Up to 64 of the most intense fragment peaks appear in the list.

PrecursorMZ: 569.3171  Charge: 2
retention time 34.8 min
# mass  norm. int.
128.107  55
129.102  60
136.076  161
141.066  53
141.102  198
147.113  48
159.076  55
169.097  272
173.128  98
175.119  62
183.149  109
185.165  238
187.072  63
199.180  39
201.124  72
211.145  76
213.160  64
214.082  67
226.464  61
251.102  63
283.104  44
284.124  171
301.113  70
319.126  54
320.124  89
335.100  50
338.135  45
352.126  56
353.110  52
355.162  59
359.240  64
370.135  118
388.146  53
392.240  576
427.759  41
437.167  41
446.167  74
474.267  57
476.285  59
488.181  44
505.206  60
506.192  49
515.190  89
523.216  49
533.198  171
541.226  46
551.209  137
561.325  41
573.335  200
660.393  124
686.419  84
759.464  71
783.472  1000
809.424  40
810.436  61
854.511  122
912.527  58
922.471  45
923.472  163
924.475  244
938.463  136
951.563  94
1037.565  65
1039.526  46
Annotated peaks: {"175.119": "y1", "359.240": "y3", "474.267": "y4", "573.335": "y5", "686.419": "y6", "783.472": "y7", "392.240": "y7^2+", "854.511": "y8", "427.759": "y8^2+", "951.563": "y9", "476.285": "y9^2+", "187.072": "b2", "284.124": "b3", "355.162": "b4", "159.076": "a2"}
Peptide: ADPAPIVDAIR [0.99]
Chemical formula: C50H84N14O16
Intensity explained: 39%
Cleavages seen: 8 of 10
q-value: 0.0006
Measured neutral mass: 1136.620 Da

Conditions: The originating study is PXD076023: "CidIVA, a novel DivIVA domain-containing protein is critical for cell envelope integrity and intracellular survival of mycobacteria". Sample details: organism: Mycobacterium smegmatis; material: cell lysate immunoprecipitate; treatment: anti-FLAG pull-down; time: 12 h growth. Peptides were generated by digestion with trypsin. How were the spectra acquired? On orbitrap, using HCD.